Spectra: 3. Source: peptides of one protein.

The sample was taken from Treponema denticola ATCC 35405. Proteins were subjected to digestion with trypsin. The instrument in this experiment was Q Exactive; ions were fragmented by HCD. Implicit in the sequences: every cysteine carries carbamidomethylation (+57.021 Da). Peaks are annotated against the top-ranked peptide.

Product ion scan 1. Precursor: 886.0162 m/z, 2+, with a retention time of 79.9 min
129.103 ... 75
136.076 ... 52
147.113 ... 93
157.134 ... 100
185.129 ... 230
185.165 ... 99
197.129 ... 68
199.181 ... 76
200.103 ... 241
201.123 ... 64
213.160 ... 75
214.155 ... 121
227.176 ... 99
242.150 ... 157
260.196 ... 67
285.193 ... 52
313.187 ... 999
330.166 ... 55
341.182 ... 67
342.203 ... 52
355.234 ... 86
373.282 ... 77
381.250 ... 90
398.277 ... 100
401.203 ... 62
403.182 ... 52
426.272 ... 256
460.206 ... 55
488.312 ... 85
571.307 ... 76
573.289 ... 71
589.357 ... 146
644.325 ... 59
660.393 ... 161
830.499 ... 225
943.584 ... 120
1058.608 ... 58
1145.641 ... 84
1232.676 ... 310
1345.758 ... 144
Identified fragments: 129.103 = y1-H2O | 147.113 = y1 | 157.134 = a2 | 185.129 = b2 | 199.181 = int. LI-CO | 200.103 = int. AQ | 201.123 = int. IS | 214.155 = int. QL-CO | 227.176 = int. LI | 242.150 = int. QL | 260.196 = y2 | 285.193 = a3 | 313.187 = b3 | 330.166 = int. TDL | 342.203 = int. DLL | 355.234 = int. QLI | 373.282 = y3 | 398.277 = a4 | 401.203 = int. LATD | 403.182 = int. ISSD | 426.272 = b4 | 488.312 = y4 | 589.357 = y5 | 660.393 = y6 | 830.499 = y8 | 943.584 = y9 | 1058.608 = y10 | 1145.641 = y11 | 1232.676 = y12 | 1345.758 = y13
First choice: IAQLISSDIGLATDLLK
Est. probability: 99%
Other contenders: none found

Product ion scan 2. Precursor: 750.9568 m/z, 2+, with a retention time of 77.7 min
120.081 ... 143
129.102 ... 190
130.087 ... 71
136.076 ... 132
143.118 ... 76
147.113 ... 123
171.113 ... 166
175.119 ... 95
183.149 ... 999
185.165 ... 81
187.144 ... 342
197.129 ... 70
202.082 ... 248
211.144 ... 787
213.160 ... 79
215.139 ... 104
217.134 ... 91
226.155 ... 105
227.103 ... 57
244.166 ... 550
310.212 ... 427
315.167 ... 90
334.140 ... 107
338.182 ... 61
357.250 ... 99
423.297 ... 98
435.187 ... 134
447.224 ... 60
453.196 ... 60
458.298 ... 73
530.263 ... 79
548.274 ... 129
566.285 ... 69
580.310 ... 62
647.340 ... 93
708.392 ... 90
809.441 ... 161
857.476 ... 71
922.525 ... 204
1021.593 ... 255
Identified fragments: 129.102 = y1-H2O | 130.087 = y1-NH3 | 136.076 = Imm-Y | 143.118 = a2 | 147.113 = y1 | 171.113 = b2 | 226.155 = y2-H2O | 244.166 = y2 | 310.212 = int. VPI | 357.250 = y3 | 423.297 = int. PIVI | 453.196 = int. TSYT | 458.298 = y4 | 708.392 = y6 | 809.441 = y7 | 922.525 = y8 | 1021.593 = y9
First choice: LGVPIVITSYTLPK
Est. probability: 99%
Other contenders: none found

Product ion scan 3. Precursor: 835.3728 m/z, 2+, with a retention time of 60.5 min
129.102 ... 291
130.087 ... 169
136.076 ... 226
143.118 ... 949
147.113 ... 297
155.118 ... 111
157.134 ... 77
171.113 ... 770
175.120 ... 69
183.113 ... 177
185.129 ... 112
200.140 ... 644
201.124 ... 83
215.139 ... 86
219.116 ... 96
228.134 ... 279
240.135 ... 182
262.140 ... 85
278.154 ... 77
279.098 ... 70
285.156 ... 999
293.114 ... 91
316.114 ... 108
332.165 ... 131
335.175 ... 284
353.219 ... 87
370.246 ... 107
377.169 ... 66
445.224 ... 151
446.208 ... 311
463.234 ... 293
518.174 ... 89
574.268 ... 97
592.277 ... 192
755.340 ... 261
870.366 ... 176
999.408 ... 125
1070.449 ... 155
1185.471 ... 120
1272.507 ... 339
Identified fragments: 129.102 = y1-H2O | 130.087 = y1-NH3 | 136.076 = Imm-Y | 143.118 = a2 | 147.113 = y1 | 171.113 = b2 | 183.113 = int. IS-H2O | 200.140 = int. LN-CO | 201.124 = int. IS | 228.134 = int. LN | 278.154 = y2 | 279.098 = int. DY | 285.156 = b3 | 293.114 = int. YE | 316.114 = int. DAE | 335.175 = y3 | 445.224 = y4-H2O | 446.208 = y4-NH3 | 463.234 = y4 | 574.268 = y5-H2O | 592.277 = y5 | 755.340 = y6 | 870.366 = y7 | 999.408 = y8 | 1070.449 = y9 | 1185.471 = y10 | 1272.507 = y11
First choice: GLNISDAEDYEQGMK
Est. probability: 99%
Other contenders: none found

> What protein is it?
HD domain protein (TDE_2279, Q73KD9).

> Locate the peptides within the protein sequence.
LGVPIVITSYTLPK (23-36), GLNISDAEDYEQGMK (87-101), IAQLISSDIGLATDLLK (265-281).

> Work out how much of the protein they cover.
They cover 9% of the protein, 46 of its 496 residues.